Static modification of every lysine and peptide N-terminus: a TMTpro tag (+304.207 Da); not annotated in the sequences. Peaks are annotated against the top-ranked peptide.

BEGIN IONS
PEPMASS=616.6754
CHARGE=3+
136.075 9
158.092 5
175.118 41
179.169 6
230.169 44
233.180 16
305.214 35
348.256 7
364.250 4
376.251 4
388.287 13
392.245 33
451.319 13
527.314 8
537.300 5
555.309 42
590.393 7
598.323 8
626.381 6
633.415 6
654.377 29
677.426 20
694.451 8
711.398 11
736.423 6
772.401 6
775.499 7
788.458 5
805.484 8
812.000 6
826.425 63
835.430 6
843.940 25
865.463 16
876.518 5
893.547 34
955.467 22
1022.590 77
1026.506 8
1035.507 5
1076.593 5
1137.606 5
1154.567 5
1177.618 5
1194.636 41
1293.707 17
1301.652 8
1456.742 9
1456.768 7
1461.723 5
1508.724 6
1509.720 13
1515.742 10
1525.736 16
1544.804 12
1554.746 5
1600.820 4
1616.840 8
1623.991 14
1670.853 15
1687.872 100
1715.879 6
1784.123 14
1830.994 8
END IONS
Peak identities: y1 +R 175.118, y3 +SK 694.451, y5 +AQ 893.547, y6 +E 1022.590, y7 +D 1137.606, y8 +G 1194.636, y9 +V 1293.707, y10 +Y 1456.768, b1 +S 392.245, b2 +Y 555.309, b3 +V 654.377, b4 +G 711.398, b5 +D 826.425, b6 +E 955.467, b7 +A 1026.506, b8 +Q 1154.567, y1-NH3 158.092, y2-NH3 590.393, y3-NH3 677.426, y4-NH3 805.484, y5-NH3 876.518, y8-NH3 1177.618, b2-H2O 537.300, a1 364.250, a2 527.314, a3 626.381, imm. Y 136.075, tag ion 305.214
Peptide: SYVGDEAQSKR
Confidence: 99%
Modifications: only the fixed ones
Precursor error: +0.5 ppm
Explained intensity: 55%
Observed mass: 1847.004 Da
Order not shown by the fragments: S9-K10

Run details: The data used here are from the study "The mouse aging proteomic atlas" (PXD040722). Species of origin: Mus musculus. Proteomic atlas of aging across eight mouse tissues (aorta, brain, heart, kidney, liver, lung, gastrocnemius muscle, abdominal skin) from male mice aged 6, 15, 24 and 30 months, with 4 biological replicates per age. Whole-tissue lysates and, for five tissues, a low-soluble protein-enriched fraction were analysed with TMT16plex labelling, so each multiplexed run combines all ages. Protease for the digest: trypsin. Acquired on Orbitrap Fusion Lumos.